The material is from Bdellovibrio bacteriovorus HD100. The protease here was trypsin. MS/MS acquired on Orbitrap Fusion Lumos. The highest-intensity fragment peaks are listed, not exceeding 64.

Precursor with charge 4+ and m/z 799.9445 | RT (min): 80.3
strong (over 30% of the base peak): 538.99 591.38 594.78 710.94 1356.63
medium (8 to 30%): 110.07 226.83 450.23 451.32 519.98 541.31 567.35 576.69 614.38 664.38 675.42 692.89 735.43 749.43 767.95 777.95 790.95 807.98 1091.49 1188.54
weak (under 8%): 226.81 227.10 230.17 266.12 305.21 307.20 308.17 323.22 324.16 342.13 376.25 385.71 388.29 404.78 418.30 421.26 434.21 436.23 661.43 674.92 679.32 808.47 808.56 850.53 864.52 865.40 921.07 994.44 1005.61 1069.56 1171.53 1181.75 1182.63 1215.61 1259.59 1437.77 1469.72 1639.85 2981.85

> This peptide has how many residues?
The peptide has 24 residues.

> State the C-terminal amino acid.
Arginine, R.

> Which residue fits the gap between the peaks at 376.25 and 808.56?
The interval measures 432.31 and matches lysine (K) with a TMTpro tag, residue mass 432.30.

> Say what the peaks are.
538.99 b10+++ | 710.94 b8++ | 1356.63 y12 | 594.78 y10++ | 591.38 b5++ | 576.69 b11+++ | 675.42 b7++ | 1188.54 y10 | 519.98 b9+++ | 614.38 b12+++ | 1091.49 y9 | 110.07 immonium H | 807.98 b10++ | 865.40 y7 | 864.52 b11++ | 404.78 b2++ | 679.32 y6 | 305.21 intact tag | 1469.72 y13 | 434.21 internal PAAHG | 1181.75 b5 | 921.07 b12++ | 324.16 internal PPE | 994.44 y8 | 808.56 b2 | 1259.59 y11 | 266.12 internal AHG | 308.17 internal HGL | 376.25 b1 | 1171.53 y10-NH3 | 227.10 internal PE | 421.26 internal HGLL

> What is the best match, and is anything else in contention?
(+304.21)-AK(+304.21)PYLPAAHGLLPAPPEWASMSQR (confidence 0.99)